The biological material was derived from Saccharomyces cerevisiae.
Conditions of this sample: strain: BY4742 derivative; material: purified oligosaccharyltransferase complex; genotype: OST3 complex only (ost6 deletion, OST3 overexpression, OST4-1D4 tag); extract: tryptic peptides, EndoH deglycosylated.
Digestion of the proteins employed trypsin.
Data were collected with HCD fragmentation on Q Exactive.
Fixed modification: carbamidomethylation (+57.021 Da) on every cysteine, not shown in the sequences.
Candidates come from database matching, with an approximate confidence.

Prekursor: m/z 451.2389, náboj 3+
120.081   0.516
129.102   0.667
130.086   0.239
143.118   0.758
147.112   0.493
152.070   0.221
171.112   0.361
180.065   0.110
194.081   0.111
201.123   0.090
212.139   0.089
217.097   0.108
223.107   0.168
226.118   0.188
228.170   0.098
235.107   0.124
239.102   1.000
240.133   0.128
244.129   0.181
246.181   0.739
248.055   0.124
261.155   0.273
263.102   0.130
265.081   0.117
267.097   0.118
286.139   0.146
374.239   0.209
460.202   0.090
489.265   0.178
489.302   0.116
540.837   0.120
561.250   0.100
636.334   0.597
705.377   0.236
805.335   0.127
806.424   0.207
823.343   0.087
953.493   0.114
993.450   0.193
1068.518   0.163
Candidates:
* IGLS(+27.99)FTTDKDVK | 90%
Modifications: formylation on S4 | Elemental formula: C60H98N14O21 | Mass error: -6.1 ppm | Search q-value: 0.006 | Organism: Saccharomyces cerevisiae | Precursor neutral mass: 1350.695 Da | Order taken from the database: I1-G2, T7-D8, K9-D10
Peak labels: 143.118 [a2], 246.181 [y2], 129.102 [y1-H2O], 120.081 [immonium F], 147.112 [y1], 171.112 [b2], 130.086 [y1-NH3], 705.377 [y6], 806.424 [y7], 244.129 [DK internal], 1068.518 [y9], 286.139 [GLS(+27.99) internal], 263.102 [S(+27.99)F internal], 235.107 [S(+27.99)F-CO internal], 489.302 [y4], 953.493 [y8], 228.170 [y2-H2O], 460.202 [TDKD internal]